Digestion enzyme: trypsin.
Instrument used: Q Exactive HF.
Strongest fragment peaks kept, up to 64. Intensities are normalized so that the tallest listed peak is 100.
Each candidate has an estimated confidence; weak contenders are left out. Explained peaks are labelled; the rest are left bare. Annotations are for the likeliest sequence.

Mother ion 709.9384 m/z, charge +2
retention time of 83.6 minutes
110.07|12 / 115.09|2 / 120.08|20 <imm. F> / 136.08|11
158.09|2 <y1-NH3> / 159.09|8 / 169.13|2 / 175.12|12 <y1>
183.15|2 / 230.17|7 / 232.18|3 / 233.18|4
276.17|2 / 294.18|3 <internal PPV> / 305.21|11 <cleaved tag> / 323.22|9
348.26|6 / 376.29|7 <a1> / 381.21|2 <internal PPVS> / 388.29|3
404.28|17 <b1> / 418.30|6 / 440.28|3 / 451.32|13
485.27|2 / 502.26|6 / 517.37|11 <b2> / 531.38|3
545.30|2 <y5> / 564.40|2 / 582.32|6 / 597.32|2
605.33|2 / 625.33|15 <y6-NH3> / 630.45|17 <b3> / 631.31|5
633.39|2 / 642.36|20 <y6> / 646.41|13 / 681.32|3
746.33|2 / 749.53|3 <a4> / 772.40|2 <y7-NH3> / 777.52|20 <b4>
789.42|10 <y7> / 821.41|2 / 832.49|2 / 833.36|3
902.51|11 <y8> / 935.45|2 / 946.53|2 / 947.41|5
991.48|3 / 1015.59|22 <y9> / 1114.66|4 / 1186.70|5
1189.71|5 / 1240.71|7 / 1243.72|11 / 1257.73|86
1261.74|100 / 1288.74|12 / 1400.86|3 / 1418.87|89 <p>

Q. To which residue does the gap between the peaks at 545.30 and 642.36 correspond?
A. Observed 97.06, residue mass 97.05, matched to proline (P).

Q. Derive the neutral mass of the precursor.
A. The expression (m/z − 1.00728) × 2 evaluates to 1417.862 Da.

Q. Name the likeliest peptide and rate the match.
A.
1. (+304.21)-VLLFPPVSSR - high, 99%

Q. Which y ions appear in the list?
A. y1, y5, y6, y7, y8 and y9.